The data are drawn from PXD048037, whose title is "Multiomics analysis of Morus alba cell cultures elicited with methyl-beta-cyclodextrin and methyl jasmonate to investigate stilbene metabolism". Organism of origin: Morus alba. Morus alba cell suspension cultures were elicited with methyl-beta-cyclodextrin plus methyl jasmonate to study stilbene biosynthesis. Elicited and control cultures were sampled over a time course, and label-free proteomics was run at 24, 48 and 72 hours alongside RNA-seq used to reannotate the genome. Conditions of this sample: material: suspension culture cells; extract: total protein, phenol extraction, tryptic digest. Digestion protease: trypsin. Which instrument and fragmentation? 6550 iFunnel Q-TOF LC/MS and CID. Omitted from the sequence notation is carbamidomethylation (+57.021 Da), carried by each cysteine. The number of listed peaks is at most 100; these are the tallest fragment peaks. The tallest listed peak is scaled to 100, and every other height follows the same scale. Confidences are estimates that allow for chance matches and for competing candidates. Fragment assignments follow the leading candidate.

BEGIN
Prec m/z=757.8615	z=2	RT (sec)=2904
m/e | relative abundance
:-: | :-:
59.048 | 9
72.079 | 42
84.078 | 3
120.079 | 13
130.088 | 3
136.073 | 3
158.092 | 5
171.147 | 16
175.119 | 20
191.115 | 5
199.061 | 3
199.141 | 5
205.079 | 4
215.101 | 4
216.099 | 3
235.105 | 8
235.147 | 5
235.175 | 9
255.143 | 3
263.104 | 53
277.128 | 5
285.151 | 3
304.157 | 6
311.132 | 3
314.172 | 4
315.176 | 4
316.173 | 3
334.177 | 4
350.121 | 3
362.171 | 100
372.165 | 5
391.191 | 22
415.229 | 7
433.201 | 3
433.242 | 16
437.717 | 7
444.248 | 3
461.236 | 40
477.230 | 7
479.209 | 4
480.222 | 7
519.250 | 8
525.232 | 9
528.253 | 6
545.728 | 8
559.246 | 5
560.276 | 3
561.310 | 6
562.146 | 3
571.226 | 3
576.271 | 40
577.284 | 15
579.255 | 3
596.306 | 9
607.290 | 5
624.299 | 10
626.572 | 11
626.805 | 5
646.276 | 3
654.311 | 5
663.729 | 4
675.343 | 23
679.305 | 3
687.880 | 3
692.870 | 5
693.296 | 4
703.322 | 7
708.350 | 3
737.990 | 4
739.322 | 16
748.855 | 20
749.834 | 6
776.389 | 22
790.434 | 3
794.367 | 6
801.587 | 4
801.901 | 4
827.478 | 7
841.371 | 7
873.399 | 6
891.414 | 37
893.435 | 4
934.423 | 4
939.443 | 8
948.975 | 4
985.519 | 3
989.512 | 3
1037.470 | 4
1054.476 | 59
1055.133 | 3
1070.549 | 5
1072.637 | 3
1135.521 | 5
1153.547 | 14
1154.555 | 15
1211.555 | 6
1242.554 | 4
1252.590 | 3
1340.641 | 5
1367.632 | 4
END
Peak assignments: 362.171 b3, 1054.476 y9, 263.104 b2, 72.079 imm(V), 461.236 b4, 576.271 y5, 891.414 y8, 675.343 y6, 391.191 y3, 776.389 y7, 748.855 prec-18(2+), 175.119 y1, 433.242 a4, 739.322 b6, 577.284 y10(2+), 1154.555 y10 iso1, 1153.547 y10, 120.079 imm(F), 624.299 b5, 596.306 a5, 939.443 b8, 235.105 a2, 519.250 y4, 477.230 internal DVVY, 304.157 y2, 1211.555 b11, 873.399 y8-18, 626.805 y11(2+), 1135.521 y10-18, 158.092 y1-17, 559.246 y5-17, 1367.632 y12, 479.209 internal VYDT, 215.101 internal DV, 334.177 a3, 314.172 internal DVV, 216.099 internal QS, 136.073 imm(Y)
Possible sequences:
  FDVVYDTVGQSER (high)
Modifications: none
Chemical formula: C66H99N17O24
Theoretical neutral mass: 1513.7049 Da
Precursor mass error: +2.3 ppm
Explained intensity: 69%
Cleavages seen: 12 of 12
Neutral mass: 1513.708 Da